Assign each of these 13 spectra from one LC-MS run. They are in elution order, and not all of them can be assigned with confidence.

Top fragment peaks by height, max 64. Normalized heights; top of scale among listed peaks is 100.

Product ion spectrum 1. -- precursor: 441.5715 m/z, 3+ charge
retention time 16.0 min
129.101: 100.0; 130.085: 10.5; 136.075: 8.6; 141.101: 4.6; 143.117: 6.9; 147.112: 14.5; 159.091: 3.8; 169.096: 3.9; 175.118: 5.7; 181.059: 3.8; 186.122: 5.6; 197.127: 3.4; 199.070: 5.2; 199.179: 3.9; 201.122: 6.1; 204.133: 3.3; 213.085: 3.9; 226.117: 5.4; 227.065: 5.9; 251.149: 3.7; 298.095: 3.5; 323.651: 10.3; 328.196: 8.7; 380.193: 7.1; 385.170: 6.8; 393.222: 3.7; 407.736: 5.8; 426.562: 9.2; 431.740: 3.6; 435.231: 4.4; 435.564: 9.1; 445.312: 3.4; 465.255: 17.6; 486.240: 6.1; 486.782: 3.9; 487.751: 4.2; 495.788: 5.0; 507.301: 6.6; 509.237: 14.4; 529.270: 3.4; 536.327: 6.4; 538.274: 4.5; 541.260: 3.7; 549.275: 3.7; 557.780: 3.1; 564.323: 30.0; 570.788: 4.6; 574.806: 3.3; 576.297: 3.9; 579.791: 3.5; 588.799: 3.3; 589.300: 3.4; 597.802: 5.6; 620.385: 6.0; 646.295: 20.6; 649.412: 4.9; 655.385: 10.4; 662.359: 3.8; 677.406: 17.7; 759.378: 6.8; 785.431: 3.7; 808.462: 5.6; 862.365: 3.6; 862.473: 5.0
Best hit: (cam)-RPPGVLHC(cam)TTK
Estimated probability: 65%
Competing matches: something else - 35%
Fragment matches: 147.11 y1 | 509.24 y4 | 646.30 y5 | 323.65 y5++ | 759.38 y6 | 380.19 y6++ | 465.26 b4 | 564.32 b5 | 677.41 b6 | 407.74 b7++ | 487.75 b8++ | 538.27 b9++ | 588.80 b10++ | 129.10 y1-H2O | 130.09 y1-NH3 | 529.27 b9-H2O++ | 579.79 b10-H2O++ | 536.33 a5 | 649.41 a6 | 435.56 precursor-H2O+++ | 589.30 b10++ 13C

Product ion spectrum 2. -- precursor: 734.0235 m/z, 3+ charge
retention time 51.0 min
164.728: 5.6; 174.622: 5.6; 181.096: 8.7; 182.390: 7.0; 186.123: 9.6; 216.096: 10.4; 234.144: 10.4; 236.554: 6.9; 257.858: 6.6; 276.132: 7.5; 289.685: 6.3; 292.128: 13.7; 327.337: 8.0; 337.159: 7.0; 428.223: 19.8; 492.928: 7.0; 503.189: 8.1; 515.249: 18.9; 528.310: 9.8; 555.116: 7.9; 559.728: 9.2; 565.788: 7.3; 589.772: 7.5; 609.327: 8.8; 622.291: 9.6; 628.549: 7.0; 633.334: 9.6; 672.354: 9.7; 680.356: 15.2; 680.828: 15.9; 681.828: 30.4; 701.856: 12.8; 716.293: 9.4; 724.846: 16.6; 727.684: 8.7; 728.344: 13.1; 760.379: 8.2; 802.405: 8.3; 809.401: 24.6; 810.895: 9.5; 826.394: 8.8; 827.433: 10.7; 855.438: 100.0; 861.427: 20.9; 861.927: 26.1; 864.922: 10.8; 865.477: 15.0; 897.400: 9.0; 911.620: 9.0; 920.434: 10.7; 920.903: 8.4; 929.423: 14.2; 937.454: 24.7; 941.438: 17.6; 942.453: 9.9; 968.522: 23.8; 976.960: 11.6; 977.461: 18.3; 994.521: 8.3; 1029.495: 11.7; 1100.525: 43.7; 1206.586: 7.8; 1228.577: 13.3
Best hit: (cam)-KQTIDNSQGAYQEAFDISK
Estimated probability: 80%
Competing matches: K(cam)QTIDNSQGAYQEAFDISK - 10%
The fragments leave the site open.
Fragment matches (first sequence): 234.14 y2 | 609.33 y5 | 680.36 y6 | 809.40 y7 | 937.45 y8 | 1228.58 y11 | 186.12 b1 | 528.31 b4 | 1029.50 b9 | 515.25 b9++ | 1100.53 b10 | 920.43 y8-NH3 | 826.39 b7-H2O | 728.34 precursor-NH3+++ | 292.13 internal-GAY

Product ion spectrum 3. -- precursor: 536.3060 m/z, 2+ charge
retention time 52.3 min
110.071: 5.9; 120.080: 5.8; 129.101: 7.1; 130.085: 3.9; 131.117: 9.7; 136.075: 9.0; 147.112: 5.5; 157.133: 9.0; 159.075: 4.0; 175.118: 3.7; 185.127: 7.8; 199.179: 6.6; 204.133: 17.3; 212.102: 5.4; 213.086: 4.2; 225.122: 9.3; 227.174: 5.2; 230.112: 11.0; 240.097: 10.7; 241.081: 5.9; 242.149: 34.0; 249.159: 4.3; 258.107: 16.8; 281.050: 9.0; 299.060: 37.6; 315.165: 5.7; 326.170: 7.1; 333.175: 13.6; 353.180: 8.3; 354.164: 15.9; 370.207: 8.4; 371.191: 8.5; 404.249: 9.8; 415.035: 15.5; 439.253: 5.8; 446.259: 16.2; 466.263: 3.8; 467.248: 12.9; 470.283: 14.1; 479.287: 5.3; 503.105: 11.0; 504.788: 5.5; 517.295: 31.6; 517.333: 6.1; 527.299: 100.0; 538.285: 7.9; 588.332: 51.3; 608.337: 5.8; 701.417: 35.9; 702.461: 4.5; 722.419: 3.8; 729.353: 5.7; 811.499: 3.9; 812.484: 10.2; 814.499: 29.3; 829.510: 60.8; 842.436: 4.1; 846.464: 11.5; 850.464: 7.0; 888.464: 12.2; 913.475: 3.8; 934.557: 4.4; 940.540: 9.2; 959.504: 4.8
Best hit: QEILAALE(cam)K
Estimated probability: 75%
Competing matches: something else - 25%
Fragment matches: 147.11 y1 | 333.18 y2 | 446.26 y3 | 517.30 y4 | 588.33 y5 | 701.42 y6 | 814.50 y7 | 258.11 b2 | 371.19 b3 | 129.10 y1-H2O | 130.09 y1-NH3 | 315.17 y2-H2O | 240.10 b2-H2O | 241.08 b2-NH3 | 353.18 b3-H2O | 354.16 b3-NH3 | 466.26 b4-H2O | 467.25 b4-NH3 | 538.29 b5-NH3 | 608.34 b6-H2O | 230.11 a2 | 527.30 precursor-H2O++ | 157.13 internal-LA-CO | 185.13 internal-LA | 199.18 internal-IL-CO | 227.17 internal-IL

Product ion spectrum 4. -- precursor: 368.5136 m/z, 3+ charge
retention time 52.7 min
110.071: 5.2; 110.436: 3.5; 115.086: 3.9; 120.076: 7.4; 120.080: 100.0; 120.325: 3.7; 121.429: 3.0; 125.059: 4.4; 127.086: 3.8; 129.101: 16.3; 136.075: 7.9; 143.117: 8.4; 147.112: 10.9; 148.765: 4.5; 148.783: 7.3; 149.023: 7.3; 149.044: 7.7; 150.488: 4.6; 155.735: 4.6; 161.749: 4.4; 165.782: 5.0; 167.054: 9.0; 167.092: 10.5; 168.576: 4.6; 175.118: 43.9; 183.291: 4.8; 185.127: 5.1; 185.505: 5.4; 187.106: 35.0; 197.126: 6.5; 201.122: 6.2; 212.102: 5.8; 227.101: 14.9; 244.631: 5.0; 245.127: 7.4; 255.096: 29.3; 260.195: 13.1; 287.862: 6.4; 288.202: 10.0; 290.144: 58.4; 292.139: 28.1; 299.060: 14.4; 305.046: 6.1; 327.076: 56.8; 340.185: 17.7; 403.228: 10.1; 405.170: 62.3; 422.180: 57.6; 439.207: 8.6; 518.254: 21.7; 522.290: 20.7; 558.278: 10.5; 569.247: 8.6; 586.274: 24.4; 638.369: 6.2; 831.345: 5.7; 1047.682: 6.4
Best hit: H(cam)PFFLDDR
Estimated probability: 45%
Competing matches: (cam)-HPFFLDDR - 25%; something else - 30%
The fragments leave the site open.
Fragment matches (first sequence): 175.12 y1 | 290.14 y2 | 405.17 y3 | 518.25 y4 | 292.14 b2 | 439.21 b3 | 586.27 b4 | 167.09 a1 | 558.28 a4 | 245.13 internal-PF | 110.07 Imm-H | 120.08 Imm-F

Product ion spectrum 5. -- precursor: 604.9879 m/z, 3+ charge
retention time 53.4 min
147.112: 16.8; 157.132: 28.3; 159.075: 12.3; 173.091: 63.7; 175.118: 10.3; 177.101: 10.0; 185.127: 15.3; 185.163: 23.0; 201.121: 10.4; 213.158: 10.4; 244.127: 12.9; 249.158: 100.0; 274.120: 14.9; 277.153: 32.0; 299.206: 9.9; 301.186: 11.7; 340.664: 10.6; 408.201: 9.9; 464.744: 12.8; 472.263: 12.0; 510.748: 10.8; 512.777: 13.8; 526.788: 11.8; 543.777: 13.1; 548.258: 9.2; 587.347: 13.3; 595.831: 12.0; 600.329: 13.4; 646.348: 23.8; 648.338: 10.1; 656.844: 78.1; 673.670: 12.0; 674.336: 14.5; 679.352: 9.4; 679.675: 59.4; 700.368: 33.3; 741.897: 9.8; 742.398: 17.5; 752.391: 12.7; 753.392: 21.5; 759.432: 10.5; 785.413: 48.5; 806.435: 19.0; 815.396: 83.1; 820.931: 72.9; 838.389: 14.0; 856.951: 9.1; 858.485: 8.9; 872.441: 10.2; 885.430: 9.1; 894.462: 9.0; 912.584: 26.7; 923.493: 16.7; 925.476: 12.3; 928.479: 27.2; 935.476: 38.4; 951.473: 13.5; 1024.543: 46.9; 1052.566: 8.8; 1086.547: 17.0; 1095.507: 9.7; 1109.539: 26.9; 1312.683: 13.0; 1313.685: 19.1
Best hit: TAASGIPYH(cam)SEVPVSLK
Estimated probability: 40%
Competing matches: something else - 60%
Fragment matches: 147.11 y1 | 858.49 y8 | 1052.57 y9 | 526.79 y9++ | 1312.68 y11 | 656.84 y11++ | 741.90 y13++ | 785.41 y14++ | 820.93 y15++ | 173.09 b2 | 244.13 b3 | 742.40 y13++ 13C | 1313.69 y11 13C

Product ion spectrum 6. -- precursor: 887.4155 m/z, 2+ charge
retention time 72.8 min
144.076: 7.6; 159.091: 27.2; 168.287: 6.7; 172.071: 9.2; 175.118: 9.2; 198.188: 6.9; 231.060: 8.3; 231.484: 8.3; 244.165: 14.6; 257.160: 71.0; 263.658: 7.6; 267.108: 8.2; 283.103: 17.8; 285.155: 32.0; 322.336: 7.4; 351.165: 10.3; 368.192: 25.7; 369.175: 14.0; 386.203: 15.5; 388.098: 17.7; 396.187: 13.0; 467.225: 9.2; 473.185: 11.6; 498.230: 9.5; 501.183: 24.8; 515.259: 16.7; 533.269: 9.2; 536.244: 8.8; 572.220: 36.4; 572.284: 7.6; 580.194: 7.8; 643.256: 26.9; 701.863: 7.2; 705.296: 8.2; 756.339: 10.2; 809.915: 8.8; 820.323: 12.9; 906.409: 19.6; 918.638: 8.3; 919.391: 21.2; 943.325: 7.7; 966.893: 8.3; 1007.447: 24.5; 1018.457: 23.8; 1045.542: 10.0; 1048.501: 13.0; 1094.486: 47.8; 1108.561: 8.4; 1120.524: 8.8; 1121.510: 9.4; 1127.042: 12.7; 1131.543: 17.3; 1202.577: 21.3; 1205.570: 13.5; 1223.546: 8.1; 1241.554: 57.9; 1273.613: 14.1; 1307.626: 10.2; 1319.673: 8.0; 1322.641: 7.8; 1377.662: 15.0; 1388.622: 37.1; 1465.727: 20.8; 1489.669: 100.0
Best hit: (cam)-NITFFSTNC(cam)VEGTAR
Estimated probability: 85%
Competing matches: something else - 15%
Molecular formula: C75H116N22O26S; Cleavages seen: 9 of 14; Order not shown by the fragments: N8-V10, E11-A14
Fragment matches: 175.12 y1 | 906.41 y8 | 1007.45 y9 | 1094.49 y10 | 1388.62 y12 | 1489.67 y13 | 172.07 b1 | 285.16 b2 | 386.20 b3 | 533.27 b4 | 1241.55 b10 | 368.19 b3-H2O | 369.18 b3-NH3 | 515.26 b4-H2O | 1223.55 b10-H2O | 144.08 a1 | 257.16 a2

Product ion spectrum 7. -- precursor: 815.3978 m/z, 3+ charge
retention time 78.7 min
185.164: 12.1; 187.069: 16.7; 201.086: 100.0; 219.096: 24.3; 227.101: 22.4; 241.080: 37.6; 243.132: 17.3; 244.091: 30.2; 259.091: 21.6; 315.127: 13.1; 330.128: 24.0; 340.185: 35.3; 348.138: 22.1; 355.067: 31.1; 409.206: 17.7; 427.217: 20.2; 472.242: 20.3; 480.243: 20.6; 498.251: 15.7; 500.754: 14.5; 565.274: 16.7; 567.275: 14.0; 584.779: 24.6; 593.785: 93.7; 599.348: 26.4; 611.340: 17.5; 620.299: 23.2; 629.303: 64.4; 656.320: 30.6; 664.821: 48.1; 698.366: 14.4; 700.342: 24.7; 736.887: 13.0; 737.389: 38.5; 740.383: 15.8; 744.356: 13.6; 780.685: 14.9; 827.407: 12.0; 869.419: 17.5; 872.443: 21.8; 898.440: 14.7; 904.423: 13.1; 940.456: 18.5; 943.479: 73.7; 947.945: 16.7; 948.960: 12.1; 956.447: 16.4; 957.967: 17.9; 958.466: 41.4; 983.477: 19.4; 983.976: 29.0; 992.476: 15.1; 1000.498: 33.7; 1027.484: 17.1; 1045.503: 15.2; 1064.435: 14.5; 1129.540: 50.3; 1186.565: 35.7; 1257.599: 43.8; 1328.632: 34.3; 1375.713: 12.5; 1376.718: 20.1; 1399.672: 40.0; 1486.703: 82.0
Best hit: RLSLESEGAGEGAAASPELSALEEA
Estimated probability: 99%
Molecular formula: C101H166N28O42; Cleavages seen: 13 of 24; Order not shown by the fragments: R1-E5, S6-G8, P17-A21, E24-A25
Fragment matches: 219.10 y2 | 348.14 y3 | 958.47 y9 | 1045.50 y10 | 599.35 b5 | 872.44 b8 | 943.48 b9 | 472.24 b9++ | 1000.50 b10 | 500.75 b10++ | 1129.54 b11 | 565.27 b11++ | 1186.57 b12 | 593.79 b12++ | 1257.60 b13 | 629.30 b13++ | 1328.63 b14 | 664.82 b14++ | 1399.67 b15 | 700.34 b15++ | 1486.70 b16 | 992.48 b21++ | 201.09 y2-H2O | 330.13 y3-H2O | 940.46 y9-H2O | 1027.48 y10-H2O | 983.48 b10-NH3 | 584.78 b12-H2O++ | 620.30 b13-H2O++ | 187.07 internal-EG | 227.10 internal-PE | 241.08 internal-EE-H2O | 243.13 internal-LE | 244.09 internal-GEG | 259.09 internal-EE | 315.13 internal-EGAG | 340.19 internal-PEL | 427.22 internal-SPEL | 498.25 internal-PELSA | 611.34 internal-PELSAL

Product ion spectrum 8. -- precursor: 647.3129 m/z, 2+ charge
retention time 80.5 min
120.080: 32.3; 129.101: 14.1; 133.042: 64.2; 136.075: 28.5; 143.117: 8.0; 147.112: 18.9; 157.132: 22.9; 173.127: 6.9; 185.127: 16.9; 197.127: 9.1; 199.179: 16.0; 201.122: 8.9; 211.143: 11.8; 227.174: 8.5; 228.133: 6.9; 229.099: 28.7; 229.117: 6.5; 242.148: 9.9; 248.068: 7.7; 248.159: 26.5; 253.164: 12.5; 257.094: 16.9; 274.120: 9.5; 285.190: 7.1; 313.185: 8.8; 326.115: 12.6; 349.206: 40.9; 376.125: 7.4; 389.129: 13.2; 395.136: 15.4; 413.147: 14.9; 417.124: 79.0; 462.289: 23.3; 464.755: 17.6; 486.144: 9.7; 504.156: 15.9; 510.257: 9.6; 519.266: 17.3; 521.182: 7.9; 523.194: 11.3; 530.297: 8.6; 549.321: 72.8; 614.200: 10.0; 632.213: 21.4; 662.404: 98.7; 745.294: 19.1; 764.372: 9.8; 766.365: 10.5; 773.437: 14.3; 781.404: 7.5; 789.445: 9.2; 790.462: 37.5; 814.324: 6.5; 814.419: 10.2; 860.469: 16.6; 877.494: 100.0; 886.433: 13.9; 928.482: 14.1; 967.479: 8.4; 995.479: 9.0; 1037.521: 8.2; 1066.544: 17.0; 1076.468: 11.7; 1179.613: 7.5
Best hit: C(pyrocam)IC(cam)SQLSLTTK
Estimated probability: 75%
Competing matches: something else - 25%
Fragment matches: 147.11 y1 | 248.16 y2 | 349.21 y3 | 462.29 y4 | 549.32 y5 | 662.40 y6 | 790.46 y7 | 877.49 y8 | 1037.52 y9 | 519.27 y9++ | 257.09 b2 | 417.12 b3 | 504.16 b4 | 632.21 b5 | 745.29 b6 | 129.10 y1-H2O | 773.44 y7-NH3 | 860.47 y8-NH3 | 510.26 y9-H2O++ | 486.14 b4-H2O | 614.20 b5-H2O | 814.32 b7-H2O | 229.10 a2 | 389.13 a3 | 173.13 internal-LS-CO | 201.12 internal-LS | 242.15 internal-QL | 248.07 internal-C(cam)S | 274.12 internal-IC(cam) | 376.13 internal-C(cam)SQ | 133.04 Imm-C(cam)

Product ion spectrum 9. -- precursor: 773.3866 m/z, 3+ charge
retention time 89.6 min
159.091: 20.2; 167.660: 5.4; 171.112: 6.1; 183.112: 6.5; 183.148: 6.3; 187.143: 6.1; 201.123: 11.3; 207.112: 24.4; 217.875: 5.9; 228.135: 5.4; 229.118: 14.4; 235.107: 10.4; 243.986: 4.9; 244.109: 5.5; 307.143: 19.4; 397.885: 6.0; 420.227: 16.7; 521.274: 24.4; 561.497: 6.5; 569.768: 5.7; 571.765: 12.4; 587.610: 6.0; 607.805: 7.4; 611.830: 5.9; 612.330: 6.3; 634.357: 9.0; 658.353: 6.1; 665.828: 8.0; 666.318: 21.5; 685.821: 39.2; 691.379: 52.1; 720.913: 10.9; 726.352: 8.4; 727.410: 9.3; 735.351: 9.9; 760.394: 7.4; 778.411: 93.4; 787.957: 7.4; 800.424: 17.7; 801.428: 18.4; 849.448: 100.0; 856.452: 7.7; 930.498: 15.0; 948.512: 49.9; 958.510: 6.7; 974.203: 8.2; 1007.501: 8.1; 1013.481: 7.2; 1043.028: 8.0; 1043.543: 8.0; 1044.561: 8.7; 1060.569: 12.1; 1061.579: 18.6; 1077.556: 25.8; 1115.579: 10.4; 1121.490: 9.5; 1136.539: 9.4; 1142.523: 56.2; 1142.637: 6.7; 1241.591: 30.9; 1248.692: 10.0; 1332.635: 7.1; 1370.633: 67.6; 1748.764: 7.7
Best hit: AYWQVHLDQ(deam)VEVASGLTLC(cam)K
Estimated probability: 95%
Molecular formula: C104H160N26O32S; Cleavages seen: 12 of 19; Order not shown by the fragments: A1-Y2, W3-D8, C19-K20
Fragment matches: 307.14 y2 | 420.23 y3 | 521.27 y4 | 634.36 y5 | 691.38 y6 | 778.41 y7 | 849.45 y8 | 948.51 y9 | 1077.56 y10 | 235.11 b2 | 1013.48 b8 | 1142.52 b9 | 571.77 b9++ | 1241.59 b10 | 1370.63 b11 | 685.82 b11++ | 735.35 b12++ | 760.39 y7-H2O | 930.50 y9-H2O | 726.35 b12-H2O++ | 207.11 a2 | 171.11 internal-VA | 201.12 internal-LD-CO | 228.14 internal-QV | 229.12 internal-LD | 159.09 Imm-W

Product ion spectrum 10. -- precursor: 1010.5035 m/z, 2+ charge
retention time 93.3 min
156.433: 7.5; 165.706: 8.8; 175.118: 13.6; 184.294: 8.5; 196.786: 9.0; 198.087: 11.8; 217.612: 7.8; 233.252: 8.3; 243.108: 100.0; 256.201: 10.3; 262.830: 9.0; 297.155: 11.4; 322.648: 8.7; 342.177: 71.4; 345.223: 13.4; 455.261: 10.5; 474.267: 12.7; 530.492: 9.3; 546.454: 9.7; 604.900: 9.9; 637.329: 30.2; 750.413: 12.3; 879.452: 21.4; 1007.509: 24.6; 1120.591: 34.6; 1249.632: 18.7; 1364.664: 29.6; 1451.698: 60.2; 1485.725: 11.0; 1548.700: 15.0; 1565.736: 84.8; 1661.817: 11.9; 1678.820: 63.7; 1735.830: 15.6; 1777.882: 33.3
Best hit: (cam)-GQVLNSDELQELYEGLR
Estimated probability: 70%
Competing matches: something else - 30%
Fragment matches: 175.12 y1 | 345.22 y3 | 474.27 y4 | 637.33 y5 | 750.41 y6 | 879.45 y7 | 1007.51 y8 | 1120.59 y9 | 1249.63 y10 | 1364.66 y11 | 1451.70 y12 | 1565.74 y13 | 1678.82 y14 | 1777.88 y15 | 243.11 b2 | 342.18 b3 | 455.26 b4 | 1548.70 y13-NH3 | 1661.82 y14-NH3

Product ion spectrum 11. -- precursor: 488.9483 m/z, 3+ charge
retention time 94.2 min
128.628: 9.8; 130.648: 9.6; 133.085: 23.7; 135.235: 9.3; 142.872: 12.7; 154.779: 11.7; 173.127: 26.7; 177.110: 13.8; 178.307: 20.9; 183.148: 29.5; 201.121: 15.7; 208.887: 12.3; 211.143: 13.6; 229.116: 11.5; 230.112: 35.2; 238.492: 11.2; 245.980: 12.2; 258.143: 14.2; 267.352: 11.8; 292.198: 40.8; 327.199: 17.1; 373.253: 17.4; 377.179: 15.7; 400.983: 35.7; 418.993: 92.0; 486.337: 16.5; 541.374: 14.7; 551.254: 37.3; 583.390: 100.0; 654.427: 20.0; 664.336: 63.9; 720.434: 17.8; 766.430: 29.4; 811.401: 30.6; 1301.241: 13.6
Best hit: (cam)-HLQDLFAPLVVR
Estimated probability: 55%
Competing matches: H(cam)LQDLFAPLVVR - 10%; something else - 35%
The fragments leave the site open.
Fragment matches (first sequence): 373.25 y3 | 486.34 y4 | 583.39 y5 | 292.20 y5++ | 654.43 y6 | 551.25 b4 | 664.34 b5 | 811.40 b6

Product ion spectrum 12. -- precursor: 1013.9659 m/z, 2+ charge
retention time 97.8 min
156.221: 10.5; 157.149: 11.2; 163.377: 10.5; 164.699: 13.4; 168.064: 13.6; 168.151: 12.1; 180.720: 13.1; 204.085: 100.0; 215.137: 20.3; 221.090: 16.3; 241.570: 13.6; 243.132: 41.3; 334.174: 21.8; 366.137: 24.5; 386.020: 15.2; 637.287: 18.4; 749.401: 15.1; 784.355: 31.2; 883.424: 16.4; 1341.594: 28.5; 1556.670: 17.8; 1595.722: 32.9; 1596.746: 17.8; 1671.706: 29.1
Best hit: IELDTNDDDIVFEDFAR
Estimated probability: 90%
Molecular formula: C88H131N21O34; Cleavages seen: 7 of 16; Order not shown by the fragments: I1-E2, T5-N6, D7-I10, E13-R17
Fragment matches: 637.29 y5 | 784.36 y6 | 883.42 y7 | 1341.59 y11 | 1556.67 y13 | 1671.71 y14 | 243.13 b2 | 215.14 a2

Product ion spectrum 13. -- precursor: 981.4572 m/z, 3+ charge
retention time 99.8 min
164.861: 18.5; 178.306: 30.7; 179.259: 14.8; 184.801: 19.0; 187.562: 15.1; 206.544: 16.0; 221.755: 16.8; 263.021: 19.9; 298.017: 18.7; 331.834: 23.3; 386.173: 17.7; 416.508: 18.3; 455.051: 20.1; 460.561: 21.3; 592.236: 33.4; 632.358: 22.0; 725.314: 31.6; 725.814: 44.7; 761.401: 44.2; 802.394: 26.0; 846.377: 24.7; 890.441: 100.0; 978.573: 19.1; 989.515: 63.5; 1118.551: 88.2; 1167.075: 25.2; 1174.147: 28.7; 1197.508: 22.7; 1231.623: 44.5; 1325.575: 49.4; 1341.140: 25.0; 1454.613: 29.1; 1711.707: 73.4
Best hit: (fo)-SFPSYYTSHVQEEQIEVEETIEAAK
Estimated probability: 25%
Competing matches: something else - 75%
Fragment matches: 632.36 y6 | 761.40 y7 | 890.44 y8 | 989.52 y9 | 1118.55 y10 | 1231.62 y11 | 1197.51 b10 | 1325.58 b11 | 1454.61 b12 | 1711.71 b14 | 592.24 b5-H2O

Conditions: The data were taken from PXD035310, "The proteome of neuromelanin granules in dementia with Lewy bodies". The sample was obtained from Homo sapiens. Enzyme: trypsin. Acquisition details: instrument Orbitrap Fusion Lumos, fragmentation HCD.